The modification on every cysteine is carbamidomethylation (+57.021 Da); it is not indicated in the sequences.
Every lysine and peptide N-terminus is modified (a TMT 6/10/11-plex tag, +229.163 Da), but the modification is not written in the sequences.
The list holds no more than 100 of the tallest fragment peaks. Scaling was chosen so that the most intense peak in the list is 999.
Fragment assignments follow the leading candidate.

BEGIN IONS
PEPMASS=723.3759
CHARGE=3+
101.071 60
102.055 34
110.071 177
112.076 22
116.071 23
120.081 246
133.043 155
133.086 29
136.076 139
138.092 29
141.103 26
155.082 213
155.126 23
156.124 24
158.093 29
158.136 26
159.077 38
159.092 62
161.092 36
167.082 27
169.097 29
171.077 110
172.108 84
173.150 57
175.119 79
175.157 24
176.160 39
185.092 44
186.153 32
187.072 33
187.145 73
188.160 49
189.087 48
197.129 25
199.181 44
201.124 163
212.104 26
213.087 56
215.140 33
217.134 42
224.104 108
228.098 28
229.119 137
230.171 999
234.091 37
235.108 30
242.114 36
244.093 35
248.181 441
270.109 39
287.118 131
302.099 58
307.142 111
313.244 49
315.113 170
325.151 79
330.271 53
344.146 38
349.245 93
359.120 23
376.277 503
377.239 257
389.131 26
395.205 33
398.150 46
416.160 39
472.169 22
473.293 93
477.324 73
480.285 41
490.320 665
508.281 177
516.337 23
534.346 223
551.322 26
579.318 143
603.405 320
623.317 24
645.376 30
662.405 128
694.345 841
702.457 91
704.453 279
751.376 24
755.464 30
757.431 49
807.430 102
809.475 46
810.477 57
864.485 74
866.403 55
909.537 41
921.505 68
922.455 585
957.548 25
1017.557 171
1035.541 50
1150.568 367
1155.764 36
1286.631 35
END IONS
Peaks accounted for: y1+ = 376.277; y2+ = 490.320; y3+ = 603.405; y4+ = 704.453; y5+ = 864.485; y6+ = 921.505; b1+ = 377.239; b2+ = 508.281; b3+ = 579.318; b4+ = 694.345; b5+ = 807.430; b6+ = 922.455; b7+ = 1035.541; b8+ = 1150.568; y2-NH3+ = 473.293; b10-H2O+ = 1286.631; a1+ = 349.245; a2+ = 480.285; a3+ = 551.322; PG internal = 155.082; AD-CO internal = 159.077; DP-CO internal = 185.092; AD internal = 187.072; TL-CO internal = 187.145; TL-H2O internal = 197.129; DI-CO internal = 201.124; DP internal = 213.087; TL internal = 215.140; DI internal = 229.119; DPG internal = 270.109; PGC internal = 315.113; DID internal = 344.146; PGCT internal = 416.160; Imm-F = 120.081; Imm-C(cam) = 133.043; whole tag = 230.171
What it could be:
1) FMADIDLDPGCTLNK (99%)
Mods: only the fixed ones | Chemical formula: C89[13C]8H156N20[15N]2O29S2 | Intensity explained: 65% | Bond coverage: 14 of 14 | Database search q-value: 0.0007 | Observed mass: 2167.106 Da | Order taken from the database: none

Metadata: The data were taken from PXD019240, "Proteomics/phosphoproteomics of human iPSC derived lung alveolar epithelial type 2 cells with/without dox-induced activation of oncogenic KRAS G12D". Sample species: Homo sapiens. Conditions of this sample: strain: iPSC line with NKX2-1 GFP and SFTPC tdTomato reporters; material: iPSC-derived alveolar epithelial type 2 cells; genotype: doxycycline-inducible KRAS G12D in AAVS1; extract: whole proteome; tmt mix: doxycycline vs vehicle. For digestion, trypsin was used. The instrument was Q Exactive HF-X. Multiply charged fragments may be listed at their singly charged m/z, since the data were charge-deconvoluted.